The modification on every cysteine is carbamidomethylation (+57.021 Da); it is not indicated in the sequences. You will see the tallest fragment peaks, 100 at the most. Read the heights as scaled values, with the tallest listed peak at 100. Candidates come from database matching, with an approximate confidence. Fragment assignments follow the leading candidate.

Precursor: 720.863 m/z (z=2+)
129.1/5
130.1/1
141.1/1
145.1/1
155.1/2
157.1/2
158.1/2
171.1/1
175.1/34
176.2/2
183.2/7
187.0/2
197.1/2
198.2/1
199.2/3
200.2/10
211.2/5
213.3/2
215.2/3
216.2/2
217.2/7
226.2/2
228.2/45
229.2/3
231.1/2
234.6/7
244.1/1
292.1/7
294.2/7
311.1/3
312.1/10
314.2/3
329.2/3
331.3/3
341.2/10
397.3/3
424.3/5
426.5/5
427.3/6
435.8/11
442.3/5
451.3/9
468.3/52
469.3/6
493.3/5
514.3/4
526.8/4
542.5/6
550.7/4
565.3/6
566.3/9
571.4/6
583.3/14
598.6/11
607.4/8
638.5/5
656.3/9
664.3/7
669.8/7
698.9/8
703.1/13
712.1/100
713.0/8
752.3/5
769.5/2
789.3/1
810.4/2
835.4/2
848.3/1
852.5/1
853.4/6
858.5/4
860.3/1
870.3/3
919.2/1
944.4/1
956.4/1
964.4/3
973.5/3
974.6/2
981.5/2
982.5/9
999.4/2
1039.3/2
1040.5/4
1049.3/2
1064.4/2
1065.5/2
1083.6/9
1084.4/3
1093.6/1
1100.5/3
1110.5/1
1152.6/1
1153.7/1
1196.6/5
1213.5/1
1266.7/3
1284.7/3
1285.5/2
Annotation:
* 175.1 = y1 +R
* 331.3 = y2 +R
* 468.3 = y3 +H
* 583.3 = y4 +D
* 870.3 = y7 +TAD
* 435.8 = y7^2
* 999.4 = y8 +E
* 1100.5 = y9 +T
* 607.4 = y10^2 +L
* 228.2 = b2 +LN
* 341.2 = b3 +L
* 442.3 = b4 +T
* 571.4 = b5 +E
* 858.5 = b8 +TAD
* 973.5 = b9 +D
* 1110.5 = b10 +H
* 1266.7 = b11 +R
* 158.1 = y1-17
* 314.2 = y2-17
* 451.3 = y3-17
* 565.3 = y4-18
* 566.3 = y4-17
* 752.3 = y6-17
* 853.4 = y7-17
* 981.5 = y8-18
* 982.5 = y8-17
* 1083.6 = y9-17
* 1196.6 = y10-17
* 211.2 = b2-17
* 424.3 = b4-18
* 200.2 = a2
* 712.1 = precursor-18^2
* 469.3 = y3 isotope
* 974.6 = b9 isotope
* 1084.4 = y9-17 isotope
Rank 1: LNLTETADDHRR
Probability correct: 0.99
Also possible: none found
Modified residues: none; Chemical formula: C58H97N21O22; Monoisotopic mass: 1439.7117 Da; Bonds covered: 8 of 11; Protein's organism: Mycolicibacterium smegmatis; Neutral mass: 1439.711 Da; Order not shown by the fragments: L1-N2, T6-D8

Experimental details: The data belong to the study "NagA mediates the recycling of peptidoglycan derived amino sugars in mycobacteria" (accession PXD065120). Source species: Mycolicibacterium smegmatis. Recorded for this sample: material: whole cells; medium: Middlebrook 7H9; time: mid-exponential phase (OD600 0.8); genotype: nagA deletion mutant. Enzymatic digestion was performed using trypsin. Acquisition was done on Orbitrap Fusion. Fragments were measured at unit resolution, so match them within 0.5 m/z.